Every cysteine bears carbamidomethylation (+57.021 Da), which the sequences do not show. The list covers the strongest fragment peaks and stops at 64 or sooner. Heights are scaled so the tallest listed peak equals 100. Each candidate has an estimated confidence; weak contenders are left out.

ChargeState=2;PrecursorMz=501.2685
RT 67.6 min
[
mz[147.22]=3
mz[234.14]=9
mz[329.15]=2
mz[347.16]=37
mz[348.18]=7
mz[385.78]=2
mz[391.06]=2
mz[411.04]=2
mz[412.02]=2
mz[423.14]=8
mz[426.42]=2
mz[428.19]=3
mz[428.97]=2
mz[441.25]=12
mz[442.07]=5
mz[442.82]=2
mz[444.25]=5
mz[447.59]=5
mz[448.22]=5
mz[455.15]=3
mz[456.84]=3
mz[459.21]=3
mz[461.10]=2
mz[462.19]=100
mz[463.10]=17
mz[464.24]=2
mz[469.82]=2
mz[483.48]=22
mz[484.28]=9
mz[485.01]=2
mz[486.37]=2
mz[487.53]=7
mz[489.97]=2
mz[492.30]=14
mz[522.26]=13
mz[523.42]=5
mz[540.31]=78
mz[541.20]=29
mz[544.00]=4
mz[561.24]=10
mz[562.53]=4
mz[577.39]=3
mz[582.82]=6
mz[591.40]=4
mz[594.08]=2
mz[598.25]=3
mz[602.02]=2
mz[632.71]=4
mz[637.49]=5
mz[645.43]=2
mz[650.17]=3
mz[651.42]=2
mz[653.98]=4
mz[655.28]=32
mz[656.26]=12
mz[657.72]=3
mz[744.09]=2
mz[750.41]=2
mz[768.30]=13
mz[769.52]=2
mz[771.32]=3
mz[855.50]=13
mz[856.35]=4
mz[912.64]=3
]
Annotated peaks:
- 234.14: y3
- 329.15: y4-H2O
- 347.16: y4
- 423.14: b4-H2O
- 441.25: b4
- 442.07: b4 iso1
- 444.25: y5-H2O
- 462.19: y5
- 463.10: y5 iso1
- 492.30: prec-H2O²⁺
- 522.26: b5-H2O
- 523.42: b5-H2O iso1
- 540.31: b5
- 541.20: b5 iso1
- 561.24: y6
- 655.28: b6
- 656.26: b6 iso1
- 750.41: b7-H2O
- 768.30: b7
- 771.32: y8
- 855.50: b8
- 856.35: b8 iso1
Best hit: ETPLVDLSGA
Chance of being right: 0.99
Next best: -
Chemical formula: C43H72N10O17
Mass error: +14.7 ppm
Cleavages seen: 6 of 9
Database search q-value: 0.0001
Neutral mass: 1000.522 Da
Order not fixed by the main ion series: E1-T2, P3-L4, G9-A10

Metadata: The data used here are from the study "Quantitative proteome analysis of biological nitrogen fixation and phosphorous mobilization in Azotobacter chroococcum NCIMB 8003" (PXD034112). Cells washed in phosphate buffer, sonicated, proteins precipitated with 2D Clean-Up kit, resuspended in urea buffer; label-free LC-MS/MS on Orbitrap Fusion. Experimental condition: organism: Azotobacter chroococcum; strain: NCIMB 8003; material: cells. Protease used: trypsin. Mass spectrometer Orbitrap Fusion, fragmentation CID. Expect fragment mass errors of up to 0.5 m/z.